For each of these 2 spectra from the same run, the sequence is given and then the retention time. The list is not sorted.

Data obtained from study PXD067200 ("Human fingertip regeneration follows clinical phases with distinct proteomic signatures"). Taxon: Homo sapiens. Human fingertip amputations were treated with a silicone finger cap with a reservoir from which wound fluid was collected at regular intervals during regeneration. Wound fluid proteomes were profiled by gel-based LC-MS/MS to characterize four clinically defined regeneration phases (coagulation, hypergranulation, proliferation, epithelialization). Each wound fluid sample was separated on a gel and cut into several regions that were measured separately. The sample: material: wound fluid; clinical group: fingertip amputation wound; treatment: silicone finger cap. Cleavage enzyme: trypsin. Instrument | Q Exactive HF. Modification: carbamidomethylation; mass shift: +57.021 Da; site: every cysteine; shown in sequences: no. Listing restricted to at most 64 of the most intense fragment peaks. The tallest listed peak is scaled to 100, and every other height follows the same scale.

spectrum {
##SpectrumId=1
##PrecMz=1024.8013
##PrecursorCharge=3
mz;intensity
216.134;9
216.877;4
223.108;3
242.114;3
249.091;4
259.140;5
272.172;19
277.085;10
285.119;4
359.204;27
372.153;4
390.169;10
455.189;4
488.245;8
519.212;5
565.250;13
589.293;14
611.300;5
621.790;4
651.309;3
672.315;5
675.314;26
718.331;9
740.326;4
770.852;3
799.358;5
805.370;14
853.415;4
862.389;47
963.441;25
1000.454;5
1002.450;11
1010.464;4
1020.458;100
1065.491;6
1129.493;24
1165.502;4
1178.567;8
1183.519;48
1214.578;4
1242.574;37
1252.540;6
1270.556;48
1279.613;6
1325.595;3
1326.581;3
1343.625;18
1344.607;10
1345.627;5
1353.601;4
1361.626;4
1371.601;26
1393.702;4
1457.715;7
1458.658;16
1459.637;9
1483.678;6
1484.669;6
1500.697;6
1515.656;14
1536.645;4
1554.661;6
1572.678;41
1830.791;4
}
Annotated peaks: 272.172: y_2, 359.204: y_3, 488.245: y_4, 589.293: y_5, 718.331: y_6, 805.370: y_7, 862.389: y_8, 963.441: y_9, 1020.458: y_10, 1183.519: y_11, 1270.556: y_12, 1371.601: y_13, 1515.656: y_15, 1572.678: y_16, 1830.791: y_18, 277.085: b_2, 390.169: b_3, 519.212: b_4, 675.314: b_5, 1000.454: b_9, 1129.493: b_10, 565.250: b_10(2+), 1242.574: b_11, 621.790: b_11(2+), 1343.625: b_12, 672.315: b_12(2+), 1500.697: b_13, 1002.450: y_10-H2O, 1165.502: y_11-H2O, 1252.540: y_12-H2O, 1353.601: y_13-H2O, 1554.661: y_16-H2O, 1065.491: b_10-CH4SO, 1483.678: b_13-NH3, 770.852: b_14-NH3(2+), 799.358: b_15-NH3(2+), 249.091: a_2, 1214.578: a_11, 259.140: internal TR(+0.98), 455.189: internal PGGNE, 1484.669: b_13-NH3+i
Putative peptide: M(+15.99)ELERPGGNEITR(+0.98)GGSTSYGTGSETESPR
ID confidence: probable
Close rivals: nothing close
RT (min): 54.2

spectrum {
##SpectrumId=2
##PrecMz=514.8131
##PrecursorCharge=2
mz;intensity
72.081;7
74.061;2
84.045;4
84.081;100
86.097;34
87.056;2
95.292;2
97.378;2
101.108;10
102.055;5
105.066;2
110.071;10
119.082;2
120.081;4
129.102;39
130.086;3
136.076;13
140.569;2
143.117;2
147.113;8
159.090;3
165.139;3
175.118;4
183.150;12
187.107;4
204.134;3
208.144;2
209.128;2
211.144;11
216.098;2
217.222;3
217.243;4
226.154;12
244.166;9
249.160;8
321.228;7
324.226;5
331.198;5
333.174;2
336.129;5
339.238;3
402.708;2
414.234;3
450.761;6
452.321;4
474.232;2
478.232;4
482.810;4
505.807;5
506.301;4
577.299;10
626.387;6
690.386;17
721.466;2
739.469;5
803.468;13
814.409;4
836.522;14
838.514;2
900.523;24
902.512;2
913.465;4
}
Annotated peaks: 577.299: y_5, 690.386: y_6, 803.468: y_7, 900.523: y_8, 226.154: b_2, 339.238: b_3, 452.321: b_4, 626.387: y_6-CH4SO, 739.469: y_7-CH4SO, 836.522: y_8-CH4SO, 208.144: b_2-H2O, 209.128: b_2-NH3, 321.228: b_3-H2O, 101.108: a_1, 482.810: p-CH4SO(2+), 505.807: p-H2O(2+), 506.301: p-NH3(2+), 324.226: internal PII, 84.045: Q-NH3 immonium, 84.081: K-NH3 immonium, 86.097: L/I immonium
Putative peptide: KPIIGILM(+15.99)Q
ID confidence: probable
Close rivals: nothing close
RT (min): 36.8